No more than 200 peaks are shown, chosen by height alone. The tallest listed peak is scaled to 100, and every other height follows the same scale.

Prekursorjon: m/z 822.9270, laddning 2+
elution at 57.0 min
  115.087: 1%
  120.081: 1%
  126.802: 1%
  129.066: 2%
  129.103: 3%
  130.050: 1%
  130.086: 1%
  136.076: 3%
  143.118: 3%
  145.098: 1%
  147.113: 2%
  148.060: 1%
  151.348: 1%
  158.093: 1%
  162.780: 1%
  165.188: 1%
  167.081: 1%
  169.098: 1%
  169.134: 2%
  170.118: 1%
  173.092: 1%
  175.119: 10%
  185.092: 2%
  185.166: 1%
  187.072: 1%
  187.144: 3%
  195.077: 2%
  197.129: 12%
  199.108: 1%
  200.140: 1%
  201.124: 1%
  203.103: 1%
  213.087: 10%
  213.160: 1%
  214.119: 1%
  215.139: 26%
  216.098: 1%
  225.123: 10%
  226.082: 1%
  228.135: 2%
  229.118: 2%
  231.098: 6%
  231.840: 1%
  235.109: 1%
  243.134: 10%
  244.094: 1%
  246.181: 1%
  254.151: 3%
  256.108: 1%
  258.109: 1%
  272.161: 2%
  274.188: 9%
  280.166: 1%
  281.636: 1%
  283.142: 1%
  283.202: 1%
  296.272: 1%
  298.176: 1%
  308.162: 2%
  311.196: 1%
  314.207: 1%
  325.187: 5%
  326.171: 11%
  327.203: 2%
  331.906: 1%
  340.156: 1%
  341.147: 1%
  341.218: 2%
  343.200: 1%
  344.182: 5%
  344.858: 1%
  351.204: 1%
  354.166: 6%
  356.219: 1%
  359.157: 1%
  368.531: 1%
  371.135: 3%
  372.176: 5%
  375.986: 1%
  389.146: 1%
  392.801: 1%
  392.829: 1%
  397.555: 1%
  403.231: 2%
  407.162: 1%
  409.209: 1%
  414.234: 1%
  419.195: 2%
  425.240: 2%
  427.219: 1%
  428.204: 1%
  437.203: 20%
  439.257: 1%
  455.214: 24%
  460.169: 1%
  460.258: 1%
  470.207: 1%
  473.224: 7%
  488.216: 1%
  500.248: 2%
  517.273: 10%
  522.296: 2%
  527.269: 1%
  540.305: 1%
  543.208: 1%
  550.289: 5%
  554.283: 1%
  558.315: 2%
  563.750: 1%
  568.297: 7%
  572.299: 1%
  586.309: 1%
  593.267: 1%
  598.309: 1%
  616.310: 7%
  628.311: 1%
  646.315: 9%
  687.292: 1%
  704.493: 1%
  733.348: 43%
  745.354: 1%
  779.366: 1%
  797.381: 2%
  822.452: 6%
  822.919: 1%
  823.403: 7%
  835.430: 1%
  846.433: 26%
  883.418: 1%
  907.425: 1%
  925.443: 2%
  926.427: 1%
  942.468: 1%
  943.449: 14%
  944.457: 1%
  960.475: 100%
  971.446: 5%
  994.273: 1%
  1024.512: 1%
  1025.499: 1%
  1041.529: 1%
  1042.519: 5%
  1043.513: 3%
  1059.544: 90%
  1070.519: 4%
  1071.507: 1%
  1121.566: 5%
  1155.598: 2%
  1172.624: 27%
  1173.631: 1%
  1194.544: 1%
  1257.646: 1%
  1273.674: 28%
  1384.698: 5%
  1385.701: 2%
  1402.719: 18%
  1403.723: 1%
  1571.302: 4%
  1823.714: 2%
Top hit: EIETLVNLSENEVR
Match confidence: 99%
Molecular formula: C69H117N19O27 | Theoretical neutral mass: 1643.8366 Da | Explained intensity: 74% | Bond coverage: 12 of 13 | Protein: Transcription termination/antitermination protein NusA (nusA, A0A0B7GWF1) | Residues: 393-406 | Neutral mass: 1643.839 Da | Residues the ladder does not order: E1-I2
Explained peaks: 158.093 [y1-NH3] | 175.119 [y1] | 185.166 [int. LV-CO] | 200.140 [int. NL-CO] | 201.124 [int. LS] | 203.103 [int. ET-CO] | 213.087 [int. ET-H2O] | 213.160 [int. LV] | 214.119 [int. VN] | 215.139 [a2] | 216.098 [int. EN-CO] | 225.123 [b2-H2O] | 226.082 [int. EN-H2O] | 228.135 [int. NL] | 229.118 [int. EV] | 231.098 [int. ET] | 243.134 [b2] | 244.094 [int. EN] | 274.188 [y2] | 314.207 [int. TLV] | 327.203 [int. LVN] | 344.182 [a3] | 354.166 [b3-H2O] | 372.176 [b3] | 403.231 [y3] | 414.234 [int. VNLS] | 455.214 [b4-H2O] | 460.169 [int. SENE] | 473.224 [b4] | 500.248 [y4-NH3] | 517.273 [y4] | 558.315 [a5] | 568.297 [b5-H2O] | 586.309 [b5] | 628.311 [y5-H2O] | 646.315 [y5] | 733.348 [y6] | 846.433 [y7] | 942.468 [y8-H2O] | 943.449 [y8-NH3] | 944.457 [y8-NH3 M+1] | 960.475 [y8] | 1041.529 [y9-H2O] | 1042.519 [y9-NH3] | 1059.544 [y9] | 1155.598 [y10-NH3] | 1172.624 [y10] | 1173.631 [y10 M+1] | 1273.674 [y11] | 1384.698 [y12-H2O] | 1385.701 [y12-H2O M+1] | 1402.719 [y12] | 1403.723 [y12 M+1]

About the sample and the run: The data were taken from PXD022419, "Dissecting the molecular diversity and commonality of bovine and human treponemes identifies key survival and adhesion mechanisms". The sample: organism: Treponema phagedenis; material: cell pellet. Cleavage enzyme: trypsin. Which instrument? Q Exactive.